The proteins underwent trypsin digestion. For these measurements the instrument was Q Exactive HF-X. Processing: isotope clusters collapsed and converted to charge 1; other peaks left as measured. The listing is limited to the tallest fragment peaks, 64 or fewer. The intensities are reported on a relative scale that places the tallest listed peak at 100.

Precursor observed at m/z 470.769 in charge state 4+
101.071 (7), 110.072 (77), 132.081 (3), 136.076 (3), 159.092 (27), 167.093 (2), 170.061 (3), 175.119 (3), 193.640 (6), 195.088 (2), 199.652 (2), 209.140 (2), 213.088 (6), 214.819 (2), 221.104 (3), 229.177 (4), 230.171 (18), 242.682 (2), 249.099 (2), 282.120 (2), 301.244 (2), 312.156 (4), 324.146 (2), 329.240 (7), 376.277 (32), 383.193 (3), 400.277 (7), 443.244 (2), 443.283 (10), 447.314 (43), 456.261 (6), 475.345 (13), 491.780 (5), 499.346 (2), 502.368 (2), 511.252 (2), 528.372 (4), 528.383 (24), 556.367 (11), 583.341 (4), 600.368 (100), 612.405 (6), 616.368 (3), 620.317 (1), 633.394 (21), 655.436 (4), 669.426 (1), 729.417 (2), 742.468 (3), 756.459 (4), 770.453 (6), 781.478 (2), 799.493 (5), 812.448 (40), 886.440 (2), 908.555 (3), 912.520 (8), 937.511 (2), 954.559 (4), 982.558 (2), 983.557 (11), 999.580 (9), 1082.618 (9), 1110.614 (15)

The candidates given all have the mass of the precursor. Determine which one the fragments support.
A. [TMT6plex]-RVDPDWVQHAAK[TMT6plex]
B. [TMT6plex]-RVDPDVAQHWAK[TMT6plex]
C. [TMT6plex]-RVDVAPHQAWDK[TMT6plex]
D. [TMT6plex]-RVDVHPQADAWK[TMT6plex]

B. Match counts for b and y ions: 5 for A, 11 for B, 3 for C and 4 for D.

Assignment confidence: confident, 99%
Peak assignments: 376.28 y1, 447.31 y2, 633.39 y3, 770.45 y4, 193.64 b1^2, 600.37 b3, 812.45 b5, 456.26 b6^2, 982.56 b7, 491.78 b7^2, 1110.61 b8, 616.37 y3-17, 583.34 b3-17, 954.56 a7, 1082.62 a8, 213.09 internal DP, 312.16 internal VDP, 324.15 internal HW, 383.19 internal PDVA, 511.25 internal PDVAQ, 101.07 immonium Q, 110.07 immonium H, 159.09 immonium W, 230.17 cleaved tag